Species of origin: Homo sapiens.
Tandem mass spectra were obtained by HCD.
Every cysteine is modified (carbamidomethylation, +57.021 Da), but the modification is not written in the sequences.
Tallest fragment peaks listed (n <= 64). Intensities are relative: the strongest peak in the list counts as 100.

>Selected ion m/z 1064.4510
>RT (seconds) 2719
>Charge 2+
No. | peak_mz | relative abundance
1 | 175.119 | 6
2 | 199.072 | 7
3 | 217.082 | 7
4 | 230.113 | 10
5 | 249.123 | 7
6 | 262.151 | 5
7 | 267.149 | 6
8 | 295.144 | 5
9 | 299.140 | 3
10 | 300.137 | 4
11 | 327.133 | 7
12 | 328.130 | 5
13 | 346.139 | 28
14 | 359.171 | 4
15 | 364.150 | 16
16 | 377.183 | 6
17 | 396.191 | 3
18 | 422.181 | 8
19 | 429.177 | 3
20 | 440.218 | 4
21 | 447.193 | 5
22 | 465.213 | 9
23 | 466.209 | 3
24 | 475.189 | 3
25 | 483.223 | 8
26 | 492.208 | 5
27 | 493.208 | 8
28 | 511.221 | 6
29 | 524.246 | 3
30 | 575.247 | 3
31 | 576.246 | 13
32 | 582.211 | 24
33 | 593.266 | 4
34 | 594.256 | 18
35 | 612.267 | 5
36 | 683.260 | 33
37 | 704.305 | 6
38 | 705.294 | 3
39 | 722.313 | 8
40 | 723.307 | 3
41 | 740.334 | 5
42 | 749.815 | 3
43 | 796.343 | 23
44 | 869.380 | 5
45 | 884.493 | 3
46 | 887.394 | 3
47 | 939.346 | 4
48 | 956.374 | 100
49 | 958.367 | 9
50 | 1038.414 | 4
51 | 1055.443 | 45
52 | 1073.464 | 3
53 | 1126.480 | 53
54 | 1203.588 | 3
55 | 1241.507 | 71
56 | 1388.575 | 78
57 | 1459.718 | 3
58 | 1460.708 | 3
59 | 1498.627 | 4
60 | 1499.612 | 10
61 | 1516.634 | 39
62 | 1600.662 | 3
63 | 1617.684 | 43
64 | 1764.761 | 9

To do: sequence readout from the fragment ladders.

At charge 2+, a precursor m/z of 1064.4510 gives a neutral mass of 2126.887 Da.

The y series goes from the C-terminus, and its starting value is water plus a proton (19.018):
y1 175.119: +156.101 = R
y2 262.151: +87.032 = S
y3 422.181: +160.030 = C(+57.02)
y4 582.211: +160.030 = C(+57.02)
y5 683.260: +101.049 = T
y6 796.343: +113.083 = L/I
y7 956.374: +160.031 = C(+57.02)
y8 1055.443: +99.069 = V
y9 1126.480: +71.037 = A
y10 1241.507: +115.027 = D
y11 1388.575: +147.068 = F
y12 1516.634: +128.059 = Q
y13 1617.684: +101.050 = T
y14 1764.761: +147.077 = F
MH+ minus the last y ion: 363.13 = a gap, not read here

Take a proton (1.007) as the start and read the b series from the N-terminus:
b2 217.082: +216.075 = maybe D + T, or E + S; order not shown
b3 364.150: +147.068 = F
b4 511.221: +147.071 = F
b5 612.267: +101.046 = T
b7 887.394: +275.127 = maybe F + Q, or K + M(+15.99); order not shown
b? 1073.464: +186.070 = maybe W, or A + D, or E + G; order not shown

From these steps alone: <gap 216.075>FFTQFDAVCLTCCSR. Each L may be isoleucine.

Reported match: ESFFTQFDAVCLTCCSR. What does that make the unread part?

ES weighs 216.075, for the gap of 216.075.
The peptide's calculated mass is 2126.886 Da.

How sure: 99%
Matched peaks: y1 at 175.119, b2-18 at 199.072, b2 at 217.082, internal-TQ at 230.113, internal-FT at 249.123, y2 at 262.151, internal-FF-28 at 267.149, internal-FF at 295.144, b3-18 at 346.139, internal-FTQ-18 at 359.171, b3 at 364.150, internal-FTQ at 377.183, internal-FFT at 396.191, y3 at 422.181, a4 at 483.223, internal-TQFD at 492.208, b4-18 at 493.208, b4 at 511.221, y4 at 582.211, b5-18 at 594.256, b5 at 612.267, y5 at 683.260, b6-18 at 722.313, y12-18(2+) at 749.815, y6 at 796.343, b7-18 at 869.380, b7 at 887.394, y7-17 at 939.346, y7 at 956.374, y8-17 at 1038.414, y8 at 1055.443, b9 at 1073.464, y9 at 1126.480, y10 at 1241.507, y11 at 1388.575, y12-18 at 1498.627, y12-17 at 1499.612, y12 at 1516.634, y13-17 at 1600.662, y13 at 1617.684, y14 at 1764.761